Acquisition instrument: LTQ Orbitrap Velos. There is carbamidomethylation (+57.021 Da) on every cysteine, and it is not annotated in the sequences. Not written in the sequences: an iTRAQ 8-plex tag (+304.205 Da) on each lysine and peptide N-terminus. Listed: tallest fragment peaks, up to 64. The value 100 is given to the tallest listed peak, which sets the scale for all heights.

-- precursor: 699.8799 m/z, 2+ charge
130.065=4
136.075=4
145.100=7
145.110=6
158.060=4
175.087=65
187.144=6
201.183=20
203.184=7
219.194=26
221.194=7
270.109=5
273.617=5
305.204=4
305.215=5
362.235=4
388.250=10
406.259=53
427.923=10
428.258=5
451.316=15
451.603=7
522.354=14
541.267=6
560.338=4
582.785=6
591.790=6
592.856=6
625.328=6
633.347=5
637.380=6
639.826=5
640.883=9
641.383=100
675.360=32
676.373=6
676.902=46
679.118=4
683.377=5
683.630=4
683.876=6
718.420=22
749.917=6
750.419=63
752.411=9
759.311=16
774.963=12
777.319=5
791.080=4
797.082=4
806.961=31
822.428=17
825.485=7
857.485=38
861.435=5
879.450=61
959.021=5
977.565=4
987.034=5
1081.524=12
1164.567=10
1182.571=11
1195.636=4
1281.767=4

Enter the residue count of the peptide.
It contains 7 residues.

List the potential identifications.
TNEP[+15.9949]DAK, probability 99%

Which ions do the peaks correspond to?
406.259 is b1 | 451.316 is y1 | 522.354 is y2 | 637.380 is y3 | 305.215 is cleaved tag

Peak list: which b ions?
b1.

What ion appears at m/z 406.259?
m/z 406.259 = b1; the first residue (T), charge 1+.

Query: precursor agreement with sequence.
With a calculated m/z of 699.8879, the error comes to -11.4 ppm.

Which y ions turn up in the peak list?
y1, y2 and y3.